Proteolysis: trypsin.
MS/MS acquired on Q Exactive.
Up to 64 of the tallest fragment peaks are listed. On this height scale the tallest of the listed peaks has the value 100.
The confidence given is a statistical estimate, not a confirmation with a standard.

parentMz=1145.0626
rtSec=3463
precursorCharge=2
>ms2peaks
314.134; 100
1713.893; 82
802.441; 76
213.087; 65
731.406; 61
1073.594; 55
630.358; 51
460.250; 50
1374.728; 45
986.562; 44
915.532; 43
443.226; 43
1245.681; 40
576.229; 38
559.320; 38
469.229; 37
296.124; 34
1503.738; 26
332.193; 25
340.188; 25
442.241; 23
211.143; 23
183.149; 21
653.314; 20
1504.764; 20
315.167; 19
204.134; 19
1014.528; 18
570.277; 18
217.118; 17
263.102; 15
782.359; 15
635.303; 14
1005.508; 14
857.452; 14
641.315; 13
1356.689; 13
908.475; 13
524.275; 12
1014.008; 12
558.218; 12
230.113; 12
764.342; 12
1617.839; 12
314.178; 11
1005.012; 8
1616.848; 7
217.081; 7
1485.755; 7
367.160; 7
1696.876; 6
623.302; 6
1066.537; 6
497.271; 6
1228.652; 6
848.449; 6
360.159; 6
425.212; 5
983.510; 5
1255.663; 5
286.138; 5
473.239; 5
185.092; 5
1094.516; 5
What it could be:
1) FDPDTPLEETASALATAVQQGK (0.99)
Modifications: none
Chemical formula: C99H157N25O37
Monoisotopic mass: 2288.1172 Da
Precursor mass error: -2.9 ppm
Share of listed intensity explained: 86%
Bonds covered: 16 of 21
Precursor neutral mass: 2288.111 Da
Fragment assignments: int(PL-28) at 183.149, int(DP-28) at 185.092, y2 at 204.134, int(PL) at 211.143, int(DP) at 213.087, int(DT) at 217.081, int(ASA) at 230.113, b2 at 263.102, int(PDT-18) at 296.124, int(PDT) at 314.134, y3-17 at 315.167, y3 at 332.193, int(PLE) at 340.188, b3 at 360.159, y4-18 at 442.241, y4-17 at 443.226, y4 at 460.250, int(PLEE) at 469.229, int(PDTPL) at 524.275, b5-18 at 558.218, y5 at 559.320, int(PLEET) at 570.277, b5 at 576.229, y6 at 630.358, int(PLEETA) at 641.315, int(PDTPLE) at 653.314, y7 at 731.406, y8 at 802.441, y17-18^2+ at 848.449, y17^2+ at 857.452, y9 at 915.532, y10 at 986.562, y20-18^2+ at 1005.012, y20-17^2+ at 1005.508, y20^2+ at 1014.008, y11 at 1073.594, y13-17 at 1228.652, y13 at 1245.681, y14 at 1374.728, y15-18 at 1485.755, y16 at 1616.848, y16 iso1 at 1617.839, y17-17 at 1696.876, y17 at 1713.893